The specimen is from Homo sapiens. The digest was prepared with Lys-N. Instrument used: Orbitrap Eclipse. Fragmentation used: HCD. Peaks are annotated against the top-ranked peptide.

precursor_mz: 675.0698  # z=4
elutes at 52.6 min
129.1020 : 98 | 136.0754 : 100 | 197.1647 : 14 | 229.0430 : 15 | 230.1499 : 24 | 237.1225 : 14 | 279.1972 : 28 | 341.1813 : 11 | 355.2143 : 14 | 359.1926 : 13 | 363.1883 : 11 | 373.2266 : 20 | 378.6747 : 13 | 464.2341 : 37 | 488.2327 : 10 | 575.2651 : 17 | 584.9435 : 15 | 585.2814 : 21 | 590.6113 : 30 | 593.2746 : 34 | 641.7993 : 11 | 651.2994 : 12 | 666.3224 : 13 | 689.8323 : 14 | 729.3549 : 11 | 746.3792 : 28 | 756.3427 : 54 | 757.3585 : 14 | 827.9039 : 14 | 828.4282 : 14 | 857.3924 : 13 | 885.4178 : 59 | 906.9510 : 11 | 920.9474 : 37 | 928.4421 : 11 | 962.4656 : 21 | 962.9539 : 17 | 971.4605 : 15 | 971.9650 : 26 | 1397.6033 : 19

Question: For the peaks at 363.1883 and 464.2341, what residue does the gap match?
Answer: That is a gap of 101.0458, so it matches threonine (T) (residue mass 101.0477).

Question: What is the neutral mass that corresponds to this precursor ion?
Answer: By the relation M = (m/z − 1.00728) × 4, M is 2696.250 Da.

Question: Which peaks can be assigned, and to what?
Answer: immonium Y at 136.0754 | internal TK at 230.1499 | internal PDK at 341.1813 | b3-H2O at 355.2143 | internal ETK at 359.1926 | y3 at 363.1883 | b3 at 373.2266 | y6++ at 378.6747 | y4 at 464.2341 | internal ETKE at 488.2327 | y5-H2O at 575.2651 | b14+++ at 590.6113 | y5 at 593.2746 | y11-H2O++ at 651.2994 | b11++ at 689.8323 | b12++ at 746.3792 | y6 at 756.3427 | b13++ at 827.9039 | b7 at 828.4282 | y7 at 857.3924 | b14++ at 885.4178 | b15++ at 920.9474 | y8 at 928.4421 | b16-H2O++ at 962.4656 | b16-NH3++ at 962.9539 | b16++ at 971.4605 | b16++ M+1 at 971.9650

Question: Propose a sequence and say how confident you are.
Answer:
  KMLPDKDC[Carbamidomethyl]RYALYDATYETKES, 99%